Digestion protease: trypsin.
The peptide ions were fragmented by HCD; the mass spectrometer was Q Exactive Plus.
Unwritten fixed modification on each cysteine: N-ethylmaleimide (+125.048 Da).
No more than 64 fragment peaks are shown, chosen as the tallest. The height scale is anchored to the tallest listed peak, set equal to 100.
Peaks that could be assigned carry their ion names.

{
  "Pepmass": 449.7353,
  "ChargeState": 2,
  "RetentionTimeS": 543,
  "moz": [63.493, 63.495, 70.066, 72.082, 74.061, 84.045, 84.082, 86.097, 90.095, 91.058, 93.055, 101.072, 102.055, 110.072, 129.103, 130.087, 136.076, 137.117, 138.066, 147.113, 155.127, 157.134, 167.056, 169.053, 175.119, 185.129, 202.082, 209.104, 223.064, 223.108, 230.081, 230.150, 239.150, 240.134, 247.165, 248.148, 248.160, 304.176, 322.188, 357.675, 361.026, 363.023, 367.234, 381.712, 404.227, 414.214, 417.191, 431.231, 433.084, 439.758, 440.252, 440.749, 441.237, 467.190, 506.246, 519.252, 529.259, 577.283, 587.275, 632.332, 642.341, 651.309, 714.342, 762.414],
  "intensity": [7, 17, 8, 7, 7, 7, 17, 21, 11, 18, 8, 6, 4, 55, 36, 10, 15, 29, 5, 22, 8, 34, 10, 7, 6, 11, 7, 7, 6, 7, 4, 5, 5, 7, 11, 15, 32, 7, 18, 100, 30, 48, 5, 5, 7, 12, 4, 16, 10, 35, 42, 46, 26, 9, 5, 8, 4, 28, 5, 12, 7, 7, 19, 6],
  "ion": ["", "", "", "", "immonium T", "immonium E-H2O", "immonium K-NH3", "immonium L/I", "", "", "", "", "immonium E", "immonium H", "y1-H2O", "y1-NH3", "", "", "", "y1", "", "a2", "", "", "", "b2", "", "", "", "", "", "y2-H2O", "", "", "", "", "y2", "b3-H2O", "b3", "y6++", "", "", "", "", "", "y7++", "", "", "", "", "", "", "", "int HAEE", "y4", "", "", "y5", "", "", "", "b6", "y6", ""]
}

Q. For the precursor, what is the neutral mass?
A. The value is 897.456 Da, the product of (m/z − 1.00728) and 2.

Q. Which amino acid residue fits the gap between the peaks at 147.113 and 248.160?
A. They sit 101.047 apart, and that matches threonine (T) (residue mass 101.048).

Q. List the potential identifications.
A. ALHAEETK - 99%

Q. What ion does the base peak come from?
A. The peak at m/z 357.675 is the ion y6++, which here means the last 6 residues (HAEETK), charge 2+.

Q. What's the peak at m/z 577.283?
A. You are looking at y5 at m/z 577.283, which corresponds to the last 5 residues (AEETK), charge 1+.

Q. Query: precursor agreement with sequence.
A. Theory gives m/z 449.7351; the error is then +0.5 ppm.

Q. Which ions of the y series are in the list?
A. y1, y2, y4, y5, y6 and y7.